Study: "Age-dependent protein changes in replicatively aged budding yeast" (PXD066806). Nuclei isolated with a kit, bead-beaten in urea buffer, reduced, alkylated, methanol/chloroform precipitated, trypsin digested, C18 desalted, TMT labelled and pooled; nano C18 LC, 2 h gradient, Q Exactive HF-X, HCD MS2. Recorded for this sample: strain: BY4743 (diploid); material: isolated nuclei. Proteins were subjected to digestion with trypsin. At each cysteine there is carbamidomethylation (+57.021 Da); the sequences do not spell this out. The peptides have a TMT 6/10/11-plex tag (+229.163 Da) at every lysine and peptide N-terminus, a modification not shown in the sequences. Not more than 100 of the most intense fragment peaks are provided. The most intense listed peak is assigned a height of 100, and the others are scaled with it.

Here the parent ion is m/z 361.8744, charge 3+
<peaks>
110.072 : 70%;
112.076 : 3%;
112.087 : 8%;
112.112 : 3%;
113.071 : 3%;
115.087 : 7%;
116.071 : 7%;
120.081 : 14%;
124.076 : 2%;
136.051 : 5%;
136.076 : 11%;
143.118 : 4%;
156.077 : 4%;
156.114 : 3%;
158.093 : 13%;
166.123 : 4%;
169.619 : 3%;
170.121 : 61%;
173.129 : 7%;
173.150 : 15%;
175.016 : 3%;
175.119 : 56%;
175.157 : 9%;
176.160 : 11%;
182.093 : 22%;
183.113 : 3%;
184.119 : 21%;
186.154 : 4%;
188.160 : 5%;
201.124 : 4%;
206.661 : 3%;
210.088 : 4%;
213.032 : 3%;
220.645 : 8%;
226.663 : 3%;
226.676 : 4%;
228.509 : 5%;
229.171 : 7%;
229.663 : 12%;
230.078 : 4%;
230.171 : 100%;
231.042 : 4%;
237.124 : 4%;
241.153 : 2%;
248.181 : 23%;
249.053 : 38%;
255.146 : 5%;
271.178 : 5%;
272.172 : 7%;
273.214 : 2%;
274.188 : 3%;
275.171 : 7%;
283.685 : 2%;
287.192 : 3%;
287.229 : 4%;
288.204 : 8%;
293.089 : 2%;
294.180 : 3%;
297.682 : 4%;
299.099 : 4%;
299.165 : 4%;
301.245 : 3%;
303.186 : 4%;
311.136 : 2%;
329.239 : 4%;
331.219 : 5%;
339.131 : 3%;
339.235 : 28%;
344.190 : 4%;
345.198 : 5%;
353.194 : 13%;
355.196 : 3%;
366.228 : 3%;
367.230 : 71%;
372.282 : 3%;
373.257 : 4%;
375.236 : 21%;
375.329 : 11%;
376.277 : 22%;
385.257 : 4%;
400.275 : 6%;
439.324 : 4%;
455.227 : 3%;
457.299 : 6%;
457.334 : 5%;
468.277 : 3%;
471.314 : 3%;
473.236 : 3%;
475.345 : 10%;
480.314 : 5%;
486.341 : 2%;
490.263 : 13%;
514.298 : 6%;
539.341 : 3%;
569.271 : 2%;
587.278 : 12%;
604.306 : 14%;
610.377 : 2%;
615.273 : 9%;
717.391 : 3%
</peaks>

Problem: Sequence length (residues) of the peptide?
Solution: The peptide is 7 residues long.

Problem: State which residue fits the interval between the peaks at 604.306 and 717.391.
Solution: The peaks are 113.085 apart, matching leucine or isoleucine (L/I) with residue mass 113.084.

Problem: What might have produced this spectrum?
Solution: HLNDSLR [firm]

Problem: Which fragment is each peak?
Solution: 175.119 = y1 | 288.204 = y2 | 375.236 = y3 | 490.263 = y4 | 604.306 = y5 | 717.391 = y6 | 367.230 = b1 | 184.119 = b1(2+) | 480.314 = b2 | 297.682 = b3(2+) | 355.196 = b4(2+) | 158.093 = y1-NH3 | 271.178 = y2-NH3 | 473.236 = y4-NH3 | 237.124 = y4-NH3(2+) | 587.278 = y5-NH3 | 339.235 = a1 | 110.072 = imm H | 112.087 = imm R-NH3 | 230.171 = cleaved tag

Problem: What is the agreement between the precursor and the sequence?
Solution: The theoretical m/z is 361.8751, which gives an error of -2.0 ppm.

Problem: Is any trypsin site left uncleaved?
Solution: No, none.

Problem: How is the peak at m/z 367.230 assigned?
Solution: The signal at m/z 367.230 corresponds to b1, namely the first residue (H), charge 1+.

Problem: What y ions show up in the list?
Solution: y1, y2, y3, y4, y5 and y6.